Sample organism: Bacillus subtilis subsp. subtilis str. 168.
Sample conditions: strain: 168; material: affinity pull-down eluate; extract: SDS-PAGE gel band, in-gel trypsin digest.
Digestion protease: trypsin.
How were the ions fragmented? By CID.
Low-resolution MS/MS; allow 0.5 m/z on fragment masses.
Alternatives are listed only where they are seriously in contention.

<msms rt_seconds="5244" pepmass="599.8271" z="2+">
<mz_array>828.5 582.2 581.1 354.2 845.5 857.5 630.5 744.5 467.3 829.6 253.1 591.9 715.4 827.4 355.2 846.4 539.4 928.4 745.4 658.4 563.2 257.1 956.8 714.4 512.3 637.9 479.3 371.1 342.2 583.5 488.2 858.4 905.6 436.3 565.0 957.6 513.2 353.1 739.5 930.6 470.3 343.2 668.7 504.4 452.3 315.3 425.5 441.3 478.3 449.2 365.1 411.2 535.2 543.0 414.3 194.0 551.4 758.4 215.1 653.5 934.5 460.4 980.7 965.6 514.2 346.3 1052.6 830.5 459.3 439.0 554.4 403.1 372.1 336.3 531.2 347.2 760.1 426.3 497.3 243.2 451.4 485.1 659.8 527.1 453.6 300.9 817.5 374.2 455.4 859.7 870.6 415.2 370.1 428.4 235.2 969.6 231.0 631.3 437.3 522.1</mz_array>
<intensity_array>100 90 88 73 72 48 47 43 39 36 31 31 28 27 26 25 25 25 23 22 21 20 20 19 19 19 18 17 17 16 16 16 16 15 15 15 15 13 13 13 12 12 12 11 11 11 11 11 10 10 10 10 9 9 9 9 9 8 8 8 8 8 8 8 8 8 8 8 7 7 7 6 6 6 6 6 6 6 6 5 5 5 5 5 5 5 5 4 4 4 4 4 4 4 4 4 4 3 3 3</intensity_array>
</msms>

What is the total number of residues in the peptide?
The peptide has 10 residues.

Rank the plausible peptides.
{"EIVLNYLTPH": 0.99}

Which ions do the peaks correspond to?
y2 (253.1), y3 (354.2), y4 (467.3), y5 (630.5), y6 (744.5), y7 (857.5), b2 (243.2), b3 (342.2), b4 (455.4), b7 (845.5), y2-H2O (235.2), y9-NH3 (1052.6), b5-H2O (551.4), b6-H2O (714.4), b6-NH3 (715.4), b7-H2O (827.4), b7-NH3 (828.5), a2 (215.1), a7 (817.5), y3 iso1 (355.2), y5 iso1 (631.3), y6 iso1 (745.4), b7-NH3 iso1 (829.6), b7 iso1 (846.4), y7 iso1 (858.4)

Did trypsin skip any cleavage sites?
None present.